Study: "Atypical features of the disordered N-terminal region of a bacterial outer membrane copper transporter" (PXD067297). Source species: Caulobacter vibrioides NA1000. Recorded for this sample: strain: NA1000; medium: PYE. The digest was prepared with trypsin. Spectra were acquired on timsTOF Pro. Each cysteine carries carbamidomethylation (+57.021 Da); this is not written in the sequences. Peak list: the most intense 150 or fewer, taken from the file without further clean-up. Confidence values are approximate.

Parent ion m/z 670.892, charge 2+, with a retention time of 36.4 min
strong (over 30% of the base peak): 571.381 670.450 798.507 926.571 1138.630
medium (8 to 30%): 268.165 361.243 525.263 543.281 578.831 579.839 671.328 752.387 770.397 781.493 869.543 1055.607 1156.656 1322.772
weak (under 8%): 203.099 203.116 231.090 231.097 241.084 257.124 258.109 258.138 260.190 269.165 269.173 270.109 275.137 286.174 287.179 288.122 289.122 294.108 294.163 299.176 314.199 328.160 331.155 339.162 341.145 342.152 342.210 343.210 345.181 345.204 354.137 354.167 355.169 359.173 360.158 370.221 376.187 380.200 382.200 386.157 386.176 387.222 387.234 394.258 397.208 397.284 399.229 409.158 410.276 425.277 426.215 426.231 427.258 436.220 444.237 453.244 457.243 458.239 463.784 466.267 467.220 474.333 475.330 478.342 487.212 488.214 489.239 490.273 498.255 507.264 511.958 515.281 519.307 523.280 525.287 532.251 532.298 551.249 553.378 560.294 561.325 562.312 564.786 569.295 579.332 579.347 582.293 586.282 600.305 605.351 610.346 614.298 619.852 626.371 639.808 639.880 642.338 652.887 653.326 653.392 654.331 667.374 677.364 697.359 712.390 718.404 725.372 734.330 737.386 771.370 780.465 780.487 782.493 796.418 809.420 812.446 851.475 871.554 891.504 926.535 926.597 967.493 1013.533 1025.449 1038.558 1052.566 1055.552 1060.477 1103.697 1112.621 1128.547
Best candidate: ALTEGAQVPLTLK
How sure: 99%
Modifications: none; Chemical formula: C60H105N15O19; Theoretical neutral mass: 1339.7711 Da; Bonds covered: 8 of 12; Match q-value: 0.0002; Protein match: Copper(I)-binding protein (CCNA_03617, A0A0H3CFF5); Protein positions: 113-125; Precursor neutral mass: 1339.769 Da; Peptide ends: one end was not made by the enzyme; Residues the ladder does not order: A1-L2, Q7-V8, T11-K13
Peak annotations: {"231.097": "TE internal", "257.124": "GAQ internal", "258.109": "EGA internal", "268.165": "b3-H2O", "286.174": "b3", "287.179": "b3 iso1", "361.243": "y3", "397.208": "b4-H2O", "425.277": "PLTL internal", "463.784": "y9^2", "474.333": "y4", "515.281": "a6", "519.307": "y10-H2O^2", "525.263": "b6-H2O", "543.281": "b6", "571.381": "y5", "578.831": "y11^2", "579.332": "y11^2 iso1", "626.371": "y12-H2O^2", "653.326": "b7-H2O", "752.387": "b8-H2O", "770.397": "b8", "798.507": "y7", "869.543": "y8", "926.571": "y9", "1055.607": "y10", "1156.656": "y11"}